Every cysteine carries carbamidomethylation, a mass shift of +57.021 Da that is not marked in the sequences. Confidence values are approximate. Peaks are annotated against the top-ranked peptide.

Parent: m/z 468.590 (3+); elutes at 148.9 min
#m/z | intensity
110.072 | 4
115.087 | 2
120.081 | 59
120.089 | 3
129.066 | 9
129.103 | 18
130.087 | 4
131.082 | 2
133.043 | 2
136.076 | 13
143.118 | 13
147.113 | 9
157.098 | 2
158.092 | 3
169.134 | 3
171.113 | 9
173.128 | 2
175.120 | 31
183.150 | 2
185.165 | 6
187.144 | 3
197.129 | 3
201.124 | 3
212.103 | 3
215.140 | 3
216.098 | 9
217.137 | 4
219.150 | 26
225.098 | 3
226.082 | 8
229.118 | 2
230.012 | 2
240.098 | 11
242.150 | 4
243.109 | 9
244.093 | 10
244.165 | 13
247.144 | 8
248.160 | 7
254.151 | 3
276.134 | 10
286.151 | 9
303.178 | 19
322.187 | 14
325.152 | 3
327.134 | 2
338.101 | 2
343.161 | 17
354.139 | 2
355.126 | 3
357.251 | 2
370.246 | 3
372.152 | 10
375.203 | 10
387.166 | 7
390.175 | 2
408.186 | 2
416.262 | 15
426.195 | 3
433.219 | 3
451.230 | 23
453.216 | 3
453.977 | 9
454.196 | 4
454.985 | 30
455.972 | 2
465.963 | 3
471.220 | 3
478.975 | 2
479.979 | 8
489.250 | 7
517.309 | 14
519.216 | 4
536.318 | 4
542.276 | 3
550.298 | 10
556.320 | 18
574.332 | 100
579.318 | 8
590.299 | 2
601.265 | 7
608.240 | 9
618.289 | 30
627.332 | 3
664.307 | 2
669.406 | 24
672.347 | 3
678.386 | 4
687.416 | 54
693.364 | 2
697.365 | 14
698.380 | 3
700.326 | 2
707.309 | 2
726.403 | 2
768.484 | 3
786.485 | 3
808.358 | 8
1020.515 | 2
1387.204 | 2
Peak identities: y_1 +R (175.120), y_2 +Q (303.178), y_3 +L (416.262), y_4 +T (517.309), y_5 +G (574.332), y_6 +L (687.416), y_7 +V (786.485), y_10 2+ +QNE (579.318), b_2 +VF (247.144), b_3 +Q (375.203), b_4 +N (489.250), b_5 +E (618.289), y_1-NH3 (158.092), y_2-NH3 (286.151), y_5-H2O (556.320), y_6-H2O (669.406), b_5-NH3 (601.265), b_6-NH3 (700.326), a_2 (219.150), int. LG-CO (143.118), int. LG (171.113), int. TL-CO (187.144), int. TL-H2O (197.129), int. EV-CO (201.124), int. TL (215.140), int. NE-CO (216.098), int. NE-H2O (226.082), int. EV (229.118), int. LQ (242.150), int. QN (243.109), int. NE (244.093), int. FQ (276.134), int. NEV-H2O (325.152), int. NEV (343.161), int. QNE-H2O (354.139), int. QNE (372.152), int. FQN (390.175), int. QNEV (471.220), F immonium (120.081)
Candidate peptides: {"VFQNEVLGTLQR": 0.90}
Matched intensity: 63%; Cleavages seen: 10 of 11; Protein's organism: Homo sapiens; Observed mass: 1402.748 Da; Order taken from the database: V1-F2

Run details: Sample organism: Homo sapiens. Sample conditions: strain: HEK293T; material: cells; method: Q Exactive, data-dependent MS/MS. For digestion, trypsin was used. Fragmentation by HCD.